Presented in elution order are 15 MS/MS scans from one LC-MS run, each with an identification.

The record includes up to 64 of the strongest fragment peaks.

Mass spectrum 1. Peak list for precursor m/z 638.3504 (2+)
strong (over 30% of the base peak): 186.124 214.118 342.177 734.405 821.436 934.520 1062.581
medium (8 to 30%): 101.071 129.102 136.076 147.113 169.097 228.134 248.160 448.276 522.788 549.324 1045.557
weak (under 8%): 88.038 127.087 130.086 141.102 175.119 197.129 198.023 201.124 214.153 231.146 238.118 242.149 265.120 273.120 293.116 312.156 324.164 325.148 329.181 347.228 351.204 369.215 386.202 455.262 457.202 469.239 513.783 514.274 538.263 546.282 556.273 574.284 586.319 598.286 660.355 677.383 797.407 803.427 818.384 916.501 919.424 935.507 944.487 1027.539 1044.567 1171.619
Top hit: NVQLSGQTTVTK - 99%
Fragment assignments:
- 101.071: immonium Q
- 129.102: y1-H2O
- 130.086: y1-NH3
- 147.113: y1
- 186.124: a2
- 201.124: LS internal
- 214.118: b2
- 214.153: QL-CO internal
- 228.134: VQ internal
- 242.149: QL internal
- 248.160: y2
- 273.120: SGQ internal
- 324.164: b3-H2O
- 325.148: b3-NH3
- 329.181: QLS internal
- 342.177: b3
- 347.228: y3
- 386.202: QLSG internal
- 448.276: y4
- 455.262: b4
- 522.788: y10-H2O^2+
- 549.324: y5
- 660.355: y6-NH3
- 677.383: y6
- 734.405: y7
- 803.427: y8-H2O
- 821.436: y8
- 916.501: y9-H2O
- 934.520: y9
- 1044.567: y10-H2O
- 1045.557: y10-NH3
- 1062.581: y10

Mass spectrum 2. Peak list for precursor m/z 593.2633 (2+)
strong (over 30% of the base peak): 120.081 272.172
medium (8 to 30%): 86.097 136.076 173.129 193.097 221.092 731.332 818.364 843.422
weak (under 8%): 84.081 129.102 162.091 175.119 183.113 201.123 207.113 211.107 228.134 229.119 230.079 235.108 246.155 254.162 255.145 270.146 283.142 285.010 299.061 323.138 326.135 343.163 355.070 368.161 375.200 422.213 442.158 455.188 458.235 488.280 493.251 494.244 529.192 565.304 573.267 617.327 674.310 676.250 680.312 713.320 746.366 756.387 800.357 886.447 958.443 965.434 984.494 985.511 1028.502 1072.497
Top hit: GYFSGTDADPR - 99%
Fragment assignments:
- 120.081: immonium F
- 136.076: immonium Y
- 175.119: y1
- 193.097: a2
- 207.113: FS-CO internal
- 221.092: b2
- 235.108: FS internal
- 254.162: y2-H2O
- 255.145: y2-NH3
- 272.172: y2
- 368.161: b3
- 455.188: b4
- 458.235: y4
- 573.267: y5
- 674.310: y6
- 713.320: y7-H2O
- 731.332: y7
- 800.357: y8-H2O
- 818.364: y8
- 965.434: y9

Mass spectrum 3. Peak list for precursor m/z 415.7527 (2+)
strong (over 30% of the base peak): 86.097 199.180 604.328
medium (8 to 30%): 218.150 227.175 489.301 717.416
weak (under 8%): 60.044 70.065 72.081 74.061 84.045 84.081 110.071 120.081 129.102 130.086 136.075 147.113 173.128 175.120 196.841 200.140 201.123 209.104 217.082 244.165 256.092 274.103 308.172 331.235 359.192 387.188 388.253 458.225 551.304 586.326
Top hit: LLDTGIAK - 99%
Fragment assignments:
- 74.061: immonium T
- 84.081: immonium K-NH3
- 86.097: immonium L/I
- 129.102: y1-H2O
- 130.086: y1-NH3
- 147.113: y1
- 199.180: a2
- 200.140: y2-H2O
- 201.123: y2-NH3
- 217.082: DT internal
- 218.150: y2
- 227.175: b2
- 256.092: DTG-H2O internal
- 274.103: DTG internal
- 331.235: y3
- 387.188: LDTG internal
- 388.253: y4
- 489.301: y5
- 604.328: y6
- 717.416: y7

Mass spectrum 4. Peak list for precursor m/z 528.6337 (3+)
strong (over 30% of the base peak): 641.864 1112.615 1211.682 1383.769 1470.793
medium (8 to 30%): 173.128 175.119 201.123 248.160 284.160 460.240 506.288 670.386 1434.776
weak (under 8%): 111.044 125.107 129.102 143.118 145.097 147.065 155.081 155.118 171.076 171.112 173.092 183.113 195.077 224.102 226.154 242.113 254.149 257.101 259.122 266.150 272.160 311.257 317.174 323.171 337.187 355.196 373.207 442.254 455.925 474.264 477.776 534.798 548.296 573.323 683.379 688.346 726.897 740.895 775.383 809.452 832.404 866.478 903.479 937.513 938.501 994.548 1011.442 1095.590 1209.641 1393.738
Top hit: LSTAVTGAGRPVGLER - 99%
Fragment assignments:
- 143.118: AV-CO internal
- 145.097: TA-CO internal
- 155.081: TA-H2O internal
- 171.112: AV internal
- 173.092: TA internal
- 173.128: a2
- 175.119: y1
- 183.113: b2-H2O
- 201.123: b2
- 254.149: PVG internal
- 272.160: TAV internal
- 284.160: b3-H2O
- 355.196: b4-H2O
- 373.207: b4
- 442.254: y8^2+
- 474.264: y4
- 477.776: y9^2+
- 548.296: y11-NH3^2+
- 573.323: b6
- 641.864: y13^2+
- 670.386: y6
- 726.897: y15-H2O^2+
- 866.478: y8-NH3
- 937.513: y9-NH3
- 1095.590: y11-NH3
- 1112.615: y11
- 1211.682: y12
- 1383.769: y14
- 1470.793: y15
Apparently also in the isolation window: NPKPEWGSDIPDTK, charge 3, m/z 528.59; its peaks: y2 248.160, y4 460.240, y6 688.346, y7 775.383, y8 832.404

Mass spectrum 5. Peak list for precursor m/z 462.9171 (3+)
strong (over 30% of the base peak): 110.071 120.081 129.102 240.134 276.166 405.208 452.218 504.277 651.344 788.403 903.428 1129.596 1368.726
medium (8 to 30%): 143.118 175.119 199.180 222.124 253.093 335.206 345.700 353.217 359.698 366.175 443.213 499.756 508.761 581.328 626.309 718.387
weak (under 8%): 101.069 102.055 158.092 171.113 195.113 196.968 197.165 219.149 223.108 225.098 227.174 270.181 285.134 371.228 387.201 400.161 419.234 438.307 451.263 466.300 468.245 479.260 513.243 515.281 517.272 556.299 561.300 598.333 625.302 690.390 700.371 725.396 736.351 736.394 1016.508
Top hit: EKLIDHFVETR - 99%
Fragment assignments:
- 102.055: a1
- 110.071: immonium H
- 120.081: immonium F
- 158.092: y1-NH3
- 175.119: y1
- 199.180: LI-CO internal
- 225.098: DH-CO internal
- 227.174: LI internal
- 240.134: b2-H2O
- 253.093: DH internal
- 276.166: y2
- 285.134: HF internal
- 353.217: b3-H2O
- 359.698: b6-H2O^2+
- 366.175: IDH internal
- 371.228: b3
- 387.201: y3-H2O
- 400.161: DHF internal
- 405.208: y3
- 443.213: y7-H2O^2+
- 452.218: y7^2+
- 466.300: b4-H2O
- 479.260: LIDH internal
- 499.756: y8-H2O^2+
- 504.277: y4
- 508.761: y8^2+
- 513.243: IDHF internal
- 581.328: b5-H2O
- 651.344: y5
- 718.387: b6-H2O
- 736.394: b6
- 788.403: y6
- 903.428: y7
- 1016.508: y8
- 1129.596: y9

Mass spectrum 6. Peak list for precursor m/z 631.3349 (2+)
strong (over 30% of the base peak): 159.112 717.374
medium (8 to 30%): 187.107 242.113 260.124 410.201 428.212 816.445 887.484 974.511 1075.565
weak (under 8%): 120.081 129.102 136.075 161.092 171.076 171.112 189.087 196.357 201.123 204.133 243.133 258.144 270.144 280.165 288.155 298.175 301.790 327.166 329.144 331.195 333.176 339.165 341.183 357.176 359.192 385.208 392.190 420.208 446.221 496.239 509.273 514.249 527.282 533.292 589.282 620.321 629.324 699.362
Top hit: SVTSAVPSLSEGK - 99%
Fragment assignments:
- 129.102: y1-H2O
- 159.112: a2
- 161.092: TS-CO internal
- 171.076: TS-H2O internal
- 171.112: AV internal
- 187.107: b2
- 189.087: TS internal
- 201.123: VT internal
- 204.133: y2
- 242.113: TSA-H2O internal
- 258.144: SAV internal
- 260.124: TSA internal
- 270.144: b3-H2O
- 280.165: PSL-H2O internal
- 288.155: b3
- 298.175: PSL internal
- 333.176: y3
- 357.176: b4-H2O
- 359.192: y7^2+
- 385.208: PSLS internal
- 420.208: y4
- 428.212: b5-H2O
- 446.221: b5
- 514.249: PSLSE internal
- 527.282: b6-H2O
- 533.292: y5
- 620.321: y6
- 699.362: y7-H2O
- 717.374: y7
- 816.445: y8
- 887.484: y9
- 974.511: y10
- 1075.565: y11

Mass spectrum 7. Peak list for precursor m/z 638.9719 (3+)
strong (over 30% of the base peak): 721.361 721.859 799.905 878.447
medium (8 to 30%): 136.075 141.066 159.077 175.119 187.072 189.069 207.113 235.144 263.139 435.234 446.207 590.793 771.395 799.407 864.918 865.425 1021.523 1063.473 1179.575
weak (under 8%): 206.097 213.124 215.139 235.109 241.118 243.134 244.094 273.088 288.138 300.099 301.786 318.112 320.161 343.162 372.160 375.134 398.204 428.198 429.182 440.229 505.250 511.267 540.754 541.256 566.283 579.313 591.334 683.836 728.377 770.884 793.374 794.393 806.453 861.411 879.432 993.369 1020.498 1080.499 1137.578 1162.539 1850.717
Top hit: GEMGVYVVSDGTERPYR - 99%
Fragment assignments:
- 136.075: immonium Y
- 159.077: a2
- 175.119: y1
- 187.072: b2
- 189.069: MG internal
- 235.144: VY-CO internal
- 263.139: VY internal
- 288.138: MGV internal
- 300.099: b3-H2O
- 318.112: b3
- 320.161: GVY internal
- 375.134: b4
- 435.234: y3
- 540.754: y9^2+
- 591.334: y4
- 721.361: y12^2+
- 770.884: y13^2+
- 799.407: y14^2+
- 861.411: y7-NH3
- 864.918: y15^2+
- 878.447: y7
- 1063.473: y9-NH3
- 1080.499: y9
- 1162.539: y10-NH3
- 1179.575: y10

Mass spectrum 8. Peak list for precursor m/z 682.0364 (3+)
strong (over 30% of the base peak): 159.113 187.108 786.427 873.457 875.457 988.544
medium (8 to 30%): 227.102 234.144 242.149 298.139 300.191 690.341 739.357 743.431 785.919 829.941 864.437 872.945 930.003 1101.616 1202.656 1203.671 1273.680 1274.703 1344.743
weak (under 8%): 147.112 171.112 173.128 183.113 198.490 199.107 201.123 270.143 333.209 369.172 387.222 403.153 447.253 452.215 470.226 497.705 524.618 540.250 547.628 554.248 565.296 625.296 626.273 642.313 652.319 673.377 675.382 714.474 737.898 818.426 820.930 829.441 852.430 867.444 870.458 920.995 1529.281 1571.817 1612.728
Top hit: SVISSPEAATIIGKGGENVSK - 99%
Fragment assignments:
- 147.112: y1
- 159.113: a2
- 171.112: IG internal
- 173.128: IS-CO internal
- 183.113: IS-H2O internal
- 187.108: b2
- 199.107: PE-CO internal
- 201.123: IS internal
- 227.102: PE internal
- 234.144: y2
- 298.139: PEA internal
- 300.191: b3
- 333.209: y3
- 369.172: PEAA internal
- 387.222: b4
- 447.253: y4
- 470.226: PEAAT internal
- 690.341: y7
- 785.919: y16^2+
- 818.426: y8
- 820.930: y17-NH3^2+
- 829.441: y17^2+
- 864.437: y18-NH3^2+
- 872.945: y18^2+
- 875.457: y9
- 920.995: y19-NH3^2+
- 988.544: y10
- 1101.616: y11
- 1202.656: y12
- 1344.743: y14

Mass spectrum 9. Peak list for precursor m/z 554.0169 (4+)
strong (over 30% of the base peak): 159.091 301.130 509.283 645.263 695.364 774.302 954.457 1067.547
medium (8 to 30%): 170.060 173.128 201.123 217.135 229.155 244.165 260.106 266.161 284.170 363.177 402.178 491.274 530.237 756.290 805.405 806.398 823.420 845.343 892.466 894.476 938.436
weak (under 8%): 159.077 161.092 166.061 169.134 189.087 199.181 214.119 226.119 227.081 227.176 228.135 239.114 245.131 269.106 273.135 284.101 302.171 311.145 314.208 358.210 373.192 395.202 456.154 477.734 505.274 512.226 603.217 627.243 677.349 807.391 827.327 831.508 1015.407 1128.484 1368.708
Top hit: YHTGADEATSIIMQWPQHK - 99%
Fragment assignments:
- 159.077: TG internal
- 159.091: immonium W
- 161.092: TS-CO internal
- 173.128: SI-CO internal
- 189.087: TS internal
- 199.181: II-CO internal
- 201.123: SI internal
- 217.135: IM-CO internal
- 226.119: PQ internal
- 227.176: II internal
- 239.114: HT internal
- 245.131: IM internal
- 260.106: MQ internal
- 266.161: y2-H2O
- 273.135: a2
- 284.170: y2
- 301.130: b2
- 302.171: TSI internal
- 314.208: SII internal
- 363.177: PQH internal
- 373.192: IMQ internal
- 395.202: y3-NH3
- 402.178: b3
- 477.734: y7^2+
- 491.274: y4-H2O
- 509.283: y4
- 512.226: b5-H2O
- 530.237: b5
- 645.263: b6
- 695.364: y5
- 756.290: b7-H2O
- 774.302: b7
- 806.398: y6-NH3
- 823.420: y6
- 827.327: b8-H2O
- 845.343: b8
- 954.457: y7
- 1015.407: b10-H2O
- 1067.547: y8
- 1368.708: y11

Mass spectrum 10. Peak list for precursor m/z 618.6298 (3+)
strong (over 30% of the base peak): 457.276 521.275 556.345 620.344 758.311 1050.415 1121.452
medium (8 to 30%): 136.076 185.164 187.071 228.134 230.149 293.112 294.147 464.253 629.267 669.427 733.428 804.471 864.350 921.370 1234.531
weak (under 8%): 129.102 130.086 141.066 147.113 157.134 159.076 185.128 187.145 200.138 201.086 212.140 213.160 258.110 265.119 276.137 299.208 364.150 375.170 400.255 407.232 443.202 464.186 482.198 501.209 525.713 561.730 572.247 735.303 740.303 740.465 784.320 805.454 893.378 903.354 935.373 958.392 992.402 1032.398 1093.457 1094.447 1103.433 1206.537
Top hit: GEASHFEYEALVGGIM[Oxidation]K - 99%
Fragment assignments:
- 129.102: y1-H2O
- 130.086: y1-NH3
- 136.076: immonium Y
- 147.113: y1
- 157.134: AL-CO internal
- 159.076: a2
- 185.128: AL internal
- 185.164: LV-CO internal
- 187.071: b2
- 201.086: EA internal
- 213.160: LV internal
- 228.134: GGI internal
- 230.149: y2-CH4SO
- 258.110: b3
- 265.119: EY-CO internal
- 276.137: y2-H2O
- 293.112: EY internal
- 294.147: y2
- 364.150: YEA internal
- 375.170: GGIM[Oxidation] internal
- 400.255: y4-CH4SO
- 407.232: y3
- 443.202: ASHF internal
- 457.276: y5-CH4SO
- 464.186: b5-H2O
- 464.253: y4
- 482.198: b5
- 501.209: SHFE internal
- 521.275: y5
- 525.713: b9^2+
- 556.345: y6-CH4SO
- 620.344: y6
- 629.267: b6
- 669.427: y7-CH4SO
- 733.428: y7
- 740.303: b7-H2O
- 740.465: y8-CH4SO
- 758.311: b7
- 804.471: y8
- 893.378: a8
- 903.354: b8-H2O
- 921.370: b8
- 1032.398: b9-H2O
- 1050.415: b9
- 1093.457: a10
- 1103.433: b10-H2O
- 1121.452: b10
- 1206.537: a11
- 1234.531: b11

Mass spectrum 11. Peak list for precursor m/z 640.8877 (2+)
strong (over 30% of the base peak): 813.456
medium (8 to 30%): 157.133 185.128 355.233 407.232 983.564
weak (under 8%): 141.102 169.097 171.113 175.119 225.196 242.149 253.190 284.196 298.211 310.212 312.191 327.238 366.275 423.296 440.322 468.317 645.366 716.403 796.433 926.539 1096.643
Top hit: AILGLPAGSVQVR - 99%
Fragment assignments:
- 141.102: PA-CO internal
- 157.133: a2
- 169.097: PA internal
- 171.113: LG internal
- 175.119: y1
- 185.128: b2
- 284.196: ILG internal
- 298.211: b3
- 327.238: a4
- 355.233: b4
- 407.232: y8^2+
- 440.322: a5
- 468.317: b5
- 645.366: y6
- 716.403: y7
- 796.433: y8-NH3
- 813.456: y8
- 926.539: y9
- 983.564: y10
- 1096.643: y11

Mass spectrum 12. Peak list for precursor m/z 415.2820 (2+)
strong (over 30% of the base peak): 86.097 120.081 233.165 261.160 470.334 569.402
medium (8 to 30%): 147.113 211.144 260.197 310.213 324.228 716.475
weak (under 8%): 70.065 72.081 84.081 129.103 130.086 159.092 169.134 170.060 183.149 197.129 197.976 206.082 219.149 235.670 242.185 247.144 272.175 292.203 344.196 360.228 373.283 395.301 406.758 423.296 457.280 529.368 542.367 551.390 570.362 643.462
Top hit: LFVPLIK - 99%
Fragment assignments:
- 70.065: immonium P
- 72.081: immonium V
- 84.081: immonium K-NH3
- 86.097: immonium L/I
- 120.081: immonium F
- 129.103: y1-H2O
- 130.086: y1-NH3
- 147.113: y1
- 169.134: VP-CO internal
- 183.149: PL-CO internal
- 197.129: VP internal
- 211.144: PL internal
- 219.149: FV-CO internal
- 233.165: a2
- 235.670: y4^2+
- 242.185: y2-H2O
- 247.144: FV internal
- 260.197: y2
- 261.160: b2
- 310.213: VPL internal
- 324.228: PLI internal
- 344.196: FVP internal
- 360.228: b3
- 373.283: y3
- 423.296: VPLI internal
- 457.280: b4
- 470.334: y4
- 542.367: a5
- 569.402: y5
- 570.362: b5
- 716.475: y6

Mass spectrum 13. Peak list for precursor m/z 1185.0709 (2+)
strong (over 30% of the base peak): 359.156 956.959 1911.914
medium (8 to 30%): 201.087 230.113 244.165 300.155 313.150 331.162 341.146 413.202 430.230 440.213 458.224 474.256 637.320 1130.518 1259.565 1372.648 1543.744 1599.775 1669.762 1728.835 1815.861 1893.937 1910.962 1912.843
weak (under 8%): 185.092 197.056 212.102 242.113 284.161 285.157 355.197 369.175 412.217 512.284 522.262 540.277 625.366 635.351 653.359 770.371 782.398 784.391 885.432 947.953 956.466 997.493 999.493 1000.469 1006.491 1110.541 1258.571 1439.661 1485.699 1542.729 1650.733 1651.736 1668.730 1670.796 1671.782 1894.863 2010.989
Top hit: SAAEVPSGAGGLLEMNTFYTEPK - 99%
Fragment assignments:
- 185.092: PS internal
- 201.087: AE internal
- 212.102: b3-H2O
- 230.113: b3
- 242.113: PSG internal
- 244.165: y2
- 284.161: VPS internal
- 300.155: AEV internal
- 313.150: PSGA internal
- 331.162: a4
- 341.146: b4-H2O
- 355.197: y3-H2O
- 359.156: b4
- 413.202: EVPS internal
- 430.230: a5
- 440.213: b5-H2O
- 458.224: b5
- 474.256: y4
- 637.320: y5
- 770.371: b9
- 784.391: y6
- 885.432: y7
- 947.953: y18-NH3^2+
- 956.466: y18^2+
- 997.493: b12
- 1130.518: y9
- 1259.565: y10
- 1372.648: y11
- 1599.775: y14
- 1670.796: y15
- 1911.914: y18
- 2010.989: y19

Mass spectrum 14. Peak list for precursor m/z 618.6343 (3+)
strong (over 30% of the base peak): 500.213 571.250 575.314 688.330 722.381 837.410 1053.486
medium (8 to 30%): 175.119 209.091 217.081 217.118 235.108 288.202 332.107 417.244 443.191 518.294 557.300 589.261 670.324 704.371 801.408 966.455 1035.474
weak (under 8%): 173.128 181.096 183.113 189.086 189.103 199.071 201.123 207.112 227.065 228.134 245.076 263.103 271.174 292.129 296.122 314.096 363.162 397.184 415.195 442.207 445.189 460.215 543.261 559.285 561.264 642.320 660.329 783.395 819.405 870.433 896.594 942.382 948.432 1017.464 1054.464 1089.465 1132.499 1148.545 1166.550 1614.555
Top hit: EPSFGAVLSEDFGTEIR - 99%
Fragment assignments:
- 173.128: LS-CO internal
- 175.119: y1
- 183.113: LS-H2O internal
- 189.086: SE-CO internal
- 199.071: SE-H2O internal
- 201.123: LS internal
- 207.112: SF-CO internal
- 209.091: b2-H2O
- 217.081: SE internal
- 227.065: ED-H2O internal
- 228.134: GAV internal
- 235.108: SF internal
- 245.076: ED internal
- 263.103: DF internal
- 271.174: y2-NH3
- 288.202: y2
- 292.129: SFG internal
- 296.122: b3-H2O
- 314.096: SED-H2O internal
- 332.107: SED internal
- 417.244: y3
- 443.191: b4-H2O
- 460.215: PSFGA internal
- 500.213: b5-H2O
- 518.294: y4
- 557.300: y5-H2O
- 559.285: PSFGAV internal
- 561.264: a6
- 571.250: b6-H2O
- 575.314: y5
- 589.261: b6
- 660.329: y12-NH3^2+
- 670.324: b7-H2O
- 688.330: b7
- 704.371: y6-H2O
- 722.381: y6
- 783.395: b8-H2O
- 801.408: b8
- 819.405: y7-H2O
- 837.410: y7
- 870.433: b9-H2O
- 948.432: y8-H2O
- 966.455: y8
- 1035.474: y9-H2O
- 1053.486: y9
- 1148.545: y10-H2O

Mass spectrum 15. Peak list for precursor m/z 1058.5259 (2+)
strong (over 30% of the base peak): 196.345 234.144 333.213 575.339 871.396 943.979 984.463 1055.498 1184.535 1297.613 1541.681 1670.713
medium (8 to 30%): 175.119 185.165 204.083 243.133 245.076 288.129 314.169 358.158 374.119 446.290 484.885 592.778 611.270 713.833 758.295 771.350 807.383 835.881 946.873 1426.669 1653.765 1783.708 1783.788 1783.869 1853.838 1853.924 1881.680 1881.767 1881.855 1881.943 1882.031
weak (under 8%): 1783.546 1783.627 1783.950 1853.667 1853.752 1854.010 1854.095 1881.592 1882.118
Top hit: NDAADRDILAELEDELVSK - 99%
Fragment assignments:
- 234.144: y2
- 243.133: EL internal
- 245.076: ED internal
- 314.169: LAE internal
- 333.213: y3
- 358.158: LED internal
- 374.119: EDE internal
- 446.290: y4
- 575.339: y5
- 592.778: b11^2+
- 713.833: b13^2+
- 758.295: b7
- 771.350: b14^2+
- 835.881: b15^2+
- 871.396: b8
- 943.979: y17^2+
- 984.463: b9
- 1055.498: b10
- 1184.535: b11
- 1297.613: b12
- 1426.669: b13
- 1541.681: b14
- 1670.713: b15
- 1783.869: b16

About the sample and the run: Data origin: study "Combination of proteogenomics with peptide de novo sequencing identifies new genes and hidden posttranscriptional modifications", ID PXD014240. Species of origin: Sordaria macrospora. Sample details: strain: R19027 (wild type); genotype: wild type; genome: PRJNA391581; material: mycelium; time: 7 days; medium: BMM liquid medium; method: trypsin digestion, pH 8. Proteins were digested with trypsin.